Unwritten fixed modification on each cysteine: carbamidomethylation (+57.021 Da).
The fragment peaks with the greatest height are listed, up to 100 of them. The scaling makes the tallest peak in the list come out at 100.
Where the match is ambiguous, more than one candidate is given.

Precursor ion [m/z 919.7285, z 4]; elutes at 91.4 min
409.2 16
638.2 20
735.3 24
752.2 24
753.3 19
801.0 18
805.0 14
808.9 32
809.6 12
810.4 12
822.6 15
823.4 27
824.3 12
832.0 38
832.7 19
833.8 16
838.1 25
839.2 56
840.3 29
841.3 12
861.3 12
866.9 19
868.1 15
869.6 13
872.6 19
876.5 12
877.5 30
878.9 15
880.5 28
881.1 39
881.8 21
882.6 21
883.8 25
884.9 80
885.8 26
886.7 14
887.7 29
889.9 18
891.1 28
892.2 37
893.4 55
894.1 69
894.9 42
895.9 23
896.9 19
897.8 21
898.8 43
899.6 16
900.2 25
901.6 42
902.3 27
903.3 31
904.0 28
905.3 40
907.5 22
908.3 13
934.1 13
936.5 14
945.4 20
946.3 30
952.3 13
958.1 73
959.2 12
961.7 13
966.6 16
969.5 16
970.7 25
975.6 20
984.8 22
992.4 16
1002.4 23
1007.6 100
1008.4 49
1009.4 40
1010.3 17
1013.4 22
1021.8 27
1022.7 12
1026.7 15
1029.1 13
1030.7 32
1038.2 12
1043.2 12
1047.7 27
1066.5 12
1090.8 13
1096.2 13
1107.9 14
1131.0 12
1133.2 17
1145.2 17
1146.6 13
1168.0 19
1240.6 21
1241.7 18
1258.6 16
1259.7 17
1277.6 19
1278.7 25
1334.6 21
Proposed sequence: VEDDTLQGLKELGAFGLQVPSELGGLGLSNTQYAR (90%)
Modifications: none
Chemical formula: C161H259N43O55
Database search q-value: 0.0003
Observed mass: 3674.885 Da
Order not shown by the fragments: V1-L12, G13-F15, G16-L17, P20-G25, L26-L28, T31-Q32, Y33-R35
Identified fragments: y3 (409.2) | y5 (638.2) | y6 (752.2) | b15++ (808.9) | y16++ (832.0) | y7 (839.2) | y7 13C (840.3) | y17++ (881.8) | b17++ (894.1) | y18++ (945.4) | b18++ (958.1) | b19++ (1007.6) | y20++ (1030.7) | y23++ (1168.0) | b25++ (1277.6)

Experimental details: Experimental condition: material: liver. Cleavage enzyme: trypsin. Fragmentation | CID. Fragments were measured at unit resolution, so match them within 0.5 m/z.